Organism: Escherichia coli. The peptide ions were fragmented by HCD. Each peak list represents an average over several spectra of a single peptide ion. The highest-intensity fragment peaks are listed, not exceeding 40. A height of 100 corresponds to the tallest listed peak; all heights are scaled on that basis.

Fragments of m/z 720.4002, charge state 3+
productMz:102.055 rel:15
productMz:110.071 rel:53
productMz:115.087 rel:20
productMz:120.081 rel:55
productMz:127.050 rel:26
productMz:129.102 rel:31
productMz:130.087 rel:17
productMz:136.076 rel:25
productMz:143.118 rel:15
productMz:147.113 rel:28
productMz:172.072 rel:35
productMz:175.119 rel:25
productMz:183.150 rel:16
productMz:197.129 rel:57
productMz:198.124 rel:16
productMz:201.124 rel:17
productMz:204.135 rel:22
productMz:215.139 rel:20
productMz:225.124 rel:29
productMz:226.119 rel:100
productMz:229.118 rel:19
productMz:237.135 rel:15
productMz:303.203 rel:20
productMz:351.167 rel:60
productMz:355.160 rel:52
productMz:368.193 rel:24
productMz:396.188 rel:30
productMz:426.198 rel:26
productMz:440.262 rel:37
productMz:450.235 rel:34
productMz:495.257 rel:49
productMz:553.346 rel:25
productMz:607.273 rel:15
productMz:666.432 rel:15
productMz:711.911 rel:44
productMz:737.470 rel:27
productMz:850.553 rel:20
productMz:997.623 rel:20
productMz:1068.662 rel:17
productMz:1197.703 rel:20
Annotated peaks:
mz,ion
147.113,y1 +K
204.135,y2 +G
303.203,y3 +V
440.262,y4 +H
553.346,y5 +L
666.432,y6 +I
737.470,y7 +A
850.553,y8 +L
997.623,y9 +F
1068.662,y10 +A
1197.703,y11 +E
711.911,y13++ +PQ
225.124,b2 +Q(pyro)I
396.188,b4 +GN
495.257,b5 +V
129.102,y1-H2O
130.087,y1-NH3
607.273,b6-NH3
197.129,a2
368.193,a4
172.072,internal-GN
198.124,internal-PQ-CO
201.124,internal-VE-CO
226.119,internal-PQ
229.118,internal-VE
237.135,internal-HV
355.160,internal-PQE
426.198,internal-PQEA
102.055,immonium E
110.071,immonium H
120.081,immonium F
First choice: Q(pyro)IGNVELPQEAFLAILHVGK
Estimated confidence: high, 99%
Modifications: cyclisation to pyroglutamate on Q1
Chemical formula: C100H159N25O28
Calculated monoisotopic mass: 2158.1786 Da
Bond coverage: 15 of 19